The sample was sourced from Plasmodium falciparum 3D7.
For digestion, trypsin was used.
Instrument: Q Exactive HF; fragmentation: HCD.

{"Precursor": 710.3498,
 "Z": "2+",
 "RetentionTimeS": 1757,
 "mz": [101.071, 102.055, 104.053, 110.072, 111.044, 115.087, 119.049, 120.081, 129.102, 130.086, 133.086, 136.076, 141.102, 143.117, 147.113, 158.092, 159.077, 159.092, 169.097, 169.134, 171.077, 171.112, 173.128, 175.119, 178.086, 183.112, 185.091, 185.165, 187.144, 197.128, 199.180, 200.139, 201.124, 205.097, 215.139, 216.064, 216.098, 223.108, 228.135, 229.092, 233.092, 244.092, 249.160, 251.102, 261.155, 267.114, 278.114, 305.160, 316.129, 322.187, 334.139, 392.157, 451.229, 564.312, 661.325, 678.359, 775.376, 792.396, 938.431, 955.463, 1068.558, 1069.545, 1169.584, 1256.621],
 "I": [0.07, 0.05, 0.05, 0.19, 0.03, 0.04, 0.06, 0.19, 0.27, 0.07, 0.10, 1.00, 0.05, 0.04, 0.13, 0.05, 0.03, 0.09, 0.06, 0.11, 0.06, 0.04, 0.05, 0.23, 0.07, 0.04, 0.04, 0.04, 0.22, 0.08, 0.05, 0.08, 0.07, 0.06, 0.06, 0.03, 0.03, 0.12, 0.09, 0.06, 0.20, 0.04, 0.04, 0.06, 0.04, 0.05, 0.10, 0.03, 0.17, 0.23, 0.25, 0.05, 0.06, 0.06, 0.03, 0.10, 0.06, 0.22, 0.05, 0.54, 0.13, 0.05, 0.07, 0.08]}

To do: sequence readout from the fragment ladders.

Taking the precursor at m/z 710.3498 with its charge of 2+, we get a neutral mass of 1418.685 Da.

y ladder, starting at 19.018 for water plus a proton, read from the C-terminus:
y1 175.119: +156.101 = R
y2 322.187: +147.068 = F
y3 451.229: +129.042 = E
y4 564.312: +113.083 = L/I
y5 678.359: +114.047 = N
y6 792.396: +114.037 = N
y7 955.463: +163.067 = Y
y8 1068.558: +113.095 = L/I
y10 1256.621: +188.063 = maybe G + M, or S + T; order not shown
Remainder from the last y ion to MH+: 163.07 = Y

That gives Y<gap 188.063>LYNNLEFR; these steps do not settle the rest. Mass does not tell L from I, so L stands for either.

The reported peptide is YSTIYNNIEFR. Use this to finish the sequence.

Gap 188.063 -> ST (188.080)
Its calculated mass is 1418.683 Da, and the precursor gives 1418.685.

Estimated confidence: high, 99%
Explained peaks: 175.119 (y1), 322.187 (y2), 451.229 (y3), 564.312 (y4), 678.359 (y5), 792.396 (y6), 955.463 (y7), 1068.558 (y8), 1169.584 (y9), 1256.621 (y10), 251.102 (b2), 158.092 (y1-NH3), 305.160 (y2-NH3), 661.325 (y5-NH3), 775.376 (y6-NH3), 938.431 (y7-NH3), 233.092 (b2-H2O), 334.139 (b3-H2O), 223.108 (a2), 187.144 (internal TI-CO), 197.128 (internal TI-H2O), 200.139 (internal NI-CO), 215.139 (internal TI), 228.135 (internal NI), 229.092 (internal NN), 278.114 (internal YN), 392.157 (internal YNN), 102.055 (immonium E), 120.081 (immonium F), 136.076 (immonium Y)